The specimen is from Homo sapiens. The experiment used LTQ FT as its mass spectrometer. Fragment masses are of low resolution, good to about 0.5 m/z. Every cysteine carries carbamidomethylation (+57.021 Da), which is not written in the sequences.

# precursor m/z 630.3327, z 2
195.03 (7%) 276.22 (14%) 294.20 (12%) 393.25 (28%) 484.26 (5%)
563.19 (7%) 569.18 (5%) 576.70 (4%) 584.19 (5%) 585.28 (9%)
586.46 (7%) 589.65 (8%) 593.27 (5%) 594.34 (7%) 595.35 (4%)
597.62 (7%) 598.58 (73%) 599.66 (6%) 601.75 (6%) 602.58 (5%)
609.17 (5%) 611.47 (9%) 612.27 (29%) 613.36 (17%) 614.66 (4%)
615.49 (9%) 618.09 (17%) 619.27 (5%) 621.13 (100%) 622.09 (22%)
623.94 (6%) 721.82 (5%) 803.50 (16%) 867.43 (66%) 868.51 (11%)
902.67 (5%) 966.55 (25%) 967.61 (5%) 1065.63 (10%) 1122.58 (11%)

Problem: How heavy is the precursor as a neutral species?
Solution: The calculation (m/z − 1.00728) × 2 returns 1258.651 Da.

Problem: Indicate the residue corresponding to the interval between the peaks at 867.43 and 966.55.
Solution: A residue mass of 99.07, that of valine (V), matches the observed gap of 99.12.

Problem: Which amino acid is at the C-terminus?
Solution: The residue is arginine (R).

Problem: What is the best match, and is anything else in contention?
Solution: HGVVPLATYM(+15.99)R 95%; HGVVP(+15.99)LATYMR 5%

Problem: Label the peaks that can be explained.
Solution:
y7: 867.43
y8: 966.55
y9: 1065.63
y10: 1122.58
b2: 195.03
b3: 294.20
b4: 393.25
y4-NH3: 569.18
b3-H2O: 276.22
b6-H2O: 585.28
precursor-H2O 2+: 621.13
y7 M+1: 868.51
y8 M+1: 967.61

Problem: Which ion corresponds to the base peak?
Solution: m/z: 621.13 | Ion: precursor-H2O 2+ | Description: the whole peptide after loss of water

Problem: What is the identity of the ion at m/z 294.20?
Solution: m/z 294.20 is assigned as b3, that is, the first 3 residues (HGV), charge 1+.

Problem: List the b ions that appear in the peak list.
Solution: b2, b3 and b4.